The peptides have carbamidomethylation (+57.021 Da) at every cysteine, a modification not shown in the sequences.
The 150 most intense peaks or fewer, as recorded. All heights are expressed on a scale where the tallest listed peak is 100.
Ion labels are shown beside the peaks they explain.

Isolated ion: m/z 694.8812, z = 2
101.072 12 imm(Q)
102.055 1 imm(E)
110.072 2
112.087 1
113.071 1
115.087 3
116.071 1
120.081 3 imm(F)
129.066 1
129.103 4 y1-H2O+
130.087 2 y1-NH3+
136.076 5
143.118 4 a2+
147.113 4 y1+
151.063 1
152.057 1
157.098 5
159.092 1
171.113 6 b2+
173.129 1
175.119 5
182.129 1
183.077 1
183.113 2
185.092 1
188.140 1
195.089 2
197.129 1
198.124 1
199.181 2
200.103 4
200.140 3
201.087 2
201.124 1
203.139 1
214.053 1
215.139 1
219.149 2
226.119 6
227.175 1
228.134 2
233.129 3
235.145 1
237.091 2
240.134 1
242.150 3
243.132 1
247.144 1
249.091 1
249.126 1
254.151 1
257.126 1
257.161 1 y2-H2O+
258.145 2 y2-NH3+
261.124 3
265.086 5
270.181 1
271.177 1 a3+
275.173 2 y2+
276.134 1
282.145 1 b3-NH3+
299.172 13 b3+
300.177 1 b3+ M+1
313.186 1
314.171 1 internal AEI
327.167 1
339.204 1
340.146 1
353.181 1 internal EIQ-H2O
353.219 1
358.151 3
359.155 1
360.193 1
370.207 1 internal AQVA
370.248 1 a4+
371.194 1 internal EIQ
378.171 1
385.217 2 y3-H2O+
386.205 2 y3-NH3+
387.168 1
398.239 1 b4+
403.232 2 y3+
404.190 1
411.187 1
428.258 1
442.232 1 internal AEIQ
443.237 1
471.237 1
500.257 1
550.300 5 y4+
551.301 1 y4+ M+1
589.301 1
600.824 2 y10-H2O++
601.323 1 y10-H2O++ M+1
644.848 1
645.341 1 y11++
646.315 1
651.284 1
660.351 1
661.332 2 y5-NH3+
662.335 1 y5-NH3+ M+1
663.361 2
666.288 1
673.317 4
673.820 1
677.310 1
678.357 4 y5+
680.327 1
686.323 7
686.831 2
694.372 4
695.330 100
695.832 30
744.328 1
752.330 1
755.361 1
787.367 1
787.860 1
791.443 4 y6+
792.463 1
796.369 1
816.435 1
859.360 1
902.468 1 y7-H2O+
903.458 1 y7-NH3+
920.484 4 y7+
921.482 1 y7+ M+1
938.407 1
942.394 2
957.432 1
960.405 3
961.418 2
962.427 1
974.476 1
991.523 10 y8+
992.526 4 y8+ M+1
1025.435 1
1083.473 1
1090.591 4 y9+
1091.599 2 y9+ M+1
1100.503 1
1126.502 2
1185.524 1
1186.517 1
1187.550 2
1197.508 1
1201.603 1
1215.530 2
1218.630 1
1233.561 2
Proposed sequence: VAQVAEIQFQQK
How sure: very high, 99%
Modified residues: none
Elemental formula: C62H101N17O19
Calculated monoisotopic mass: 1387.7460 Da
Bond coverage: 11 of 11
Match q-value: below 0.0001
Stretches of unproven order: none

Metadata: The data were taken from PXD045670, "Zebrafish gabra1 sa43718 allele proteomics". Sample source (organism): Danio rerio. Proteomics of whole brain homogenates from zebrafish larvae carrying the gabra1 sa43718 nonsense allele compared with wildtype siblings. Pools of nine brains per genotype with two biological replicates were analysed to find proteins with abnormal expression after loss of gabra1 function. The sample: material: whole brain homogenate. Proteins were cut into peptides with trypsin. Data acquired on Q Exactive.